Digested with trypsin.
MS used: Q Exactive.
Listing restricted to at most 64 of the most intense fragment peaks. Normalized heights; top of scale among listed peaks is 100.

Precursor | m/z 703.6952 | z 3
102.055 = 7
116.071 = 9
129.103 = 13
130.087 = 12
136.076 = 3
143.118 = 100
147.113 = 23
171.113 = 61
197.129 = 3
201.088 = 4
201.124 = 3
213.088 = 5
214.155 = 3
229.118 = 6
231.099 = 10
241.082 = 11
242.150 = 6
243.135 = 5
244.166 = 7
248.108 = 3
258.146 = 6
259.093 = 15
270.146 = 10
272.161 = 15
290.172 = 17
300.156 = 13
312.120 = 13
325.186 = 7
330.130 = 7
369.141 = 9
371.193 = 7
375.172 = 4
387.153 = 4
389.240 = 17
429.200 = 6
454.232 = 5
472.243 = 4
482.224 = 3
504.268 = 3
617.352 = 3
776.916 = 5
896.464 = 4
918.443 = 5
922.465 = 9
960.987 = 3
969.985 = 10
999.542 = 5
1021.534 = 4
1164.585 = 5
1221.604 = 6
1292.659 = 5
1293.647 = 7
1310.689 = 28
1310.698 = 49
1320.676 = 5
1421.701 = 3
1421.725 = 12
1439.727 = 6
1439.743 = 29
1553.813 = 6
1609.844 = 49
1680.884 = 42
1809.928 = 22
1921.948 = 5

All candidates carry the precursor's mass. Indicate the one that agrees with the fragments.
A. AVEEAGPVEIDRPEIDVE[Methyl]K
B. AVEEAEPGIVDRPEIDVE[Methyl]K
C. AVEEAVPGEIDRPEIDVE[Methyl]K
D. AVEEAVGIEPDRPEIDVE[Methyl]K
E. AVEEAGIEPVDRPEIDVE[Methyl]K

Answer: E

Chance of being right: 90%
What each peak is: 147.113 = y1; 290.172 = y2; 389.240 = y3; 504.268 = y4; 617.352 = y5; 999.542 = y8; 1310.698 = y11; 1439.743 = y12; 776.916 = y13^2; 1609.844 = y14; 1680.884 = y15; 1809.928 = y16; 969.985 = y17^2; 171.113 = b2; 300.156 = b3; 429.200 = b4; 129.103 = y1-H2O; 130.087 = y1-NH3; 1421.725 = y12-H2O; 896.464 = y16-H2O^2; 1921.948 = y17-NH3; 960.987 = y17-H2O^2; 482.224 = b5-H2O; 143.118 = a2; 272.161 = a3; 197.129 = int(PV); 201.088 = int(EA); 201.124 = int(VE-CO); 229.118 = int(VE); 231.099 = int(EE-CO); 241.082 = int(EE-H2O); 242.150 = int(AGI); 243.135 = int(IE); 259.093 = int(EE); 312.120 = int(EEA-H2O); 330.130 = int(EEA); 371.193 = int(EAGI); 387.153 = int(EEAG); 102.055 = immonium E